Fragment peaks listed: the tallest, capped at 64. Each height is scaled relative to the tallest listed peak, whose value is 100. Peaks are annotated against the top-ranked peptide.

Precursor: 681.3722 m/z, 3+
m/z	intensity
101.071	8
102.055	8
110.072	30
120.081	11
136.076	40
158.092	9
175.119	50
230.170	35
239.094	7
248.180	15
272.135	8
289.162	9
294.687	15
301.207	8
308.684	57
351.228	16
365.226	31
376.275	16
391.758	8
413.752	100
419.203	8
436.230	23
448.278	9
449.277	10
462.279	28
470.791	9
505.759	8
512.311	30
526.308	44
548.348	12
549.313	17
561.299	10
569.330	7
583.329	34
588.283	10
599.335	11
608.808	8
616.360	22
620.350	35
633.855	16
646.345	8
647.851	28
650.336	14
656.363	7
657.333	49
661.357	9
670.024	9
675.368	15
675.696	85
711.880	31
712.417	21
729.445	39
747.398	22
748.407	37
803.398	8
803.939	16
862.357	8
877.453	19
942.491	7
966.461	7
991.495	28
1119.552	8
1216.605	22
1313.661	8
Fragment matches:
175.119	y1
289.162	y2
436.230	y3
549.313	y4
620.350	y5
748.407	y6
877.453	y7
991.495	y8
1119.552	y9
1216.605	y10
608.808	y10(2+)
1313.661	y11
657.333	y11(2+)
616.360	b3
308.684	b3(2+)
729.445	b4
365.226	b4(2+)
413.752	b5(2+)
462.279	b6(2+)
526.308	b7(2+)
583.329	b8(2+)
647.851	b9(2+)
711.880	b10(2+)
747.398	b11(2+)
803.939	b12(2+)
158.092	y1-NH3
272.135	y2-NH3
419.203	y3-NH3
599.335	b3-NH3
712.417	b4-NH3
675.368	parent-H2O(3+)
675.696	parent-NH3(3+)
101.071	imm(Q)
102.055	imm(E)
120.081	imm(F)
230.170	whole tag
Likeliest peptide: (+229.16)-RTELPPQNEQAIFNR
Estimated probability: 99%
Formula: C86[13C]4H145N26[15N]O27
Calculated monoisotopic mass: 2041.0908 Da
Mass error: +2.0 ppm
Cleavages seen: 12 of 14
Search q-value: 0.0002
Species: Oceanidesulfovibrio marinus
Precursor neutral mass: 2041.095 Da
Order taken from the database: R1-E3

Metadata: Sample: Oceanidesulfovibrio marinus. Sample details: run type: fraction series; strain: CS1; material: cells. Proteins were proteolysed with trypsin. The instrument was Q Exactive Plus, and the fragmentation method was HCD.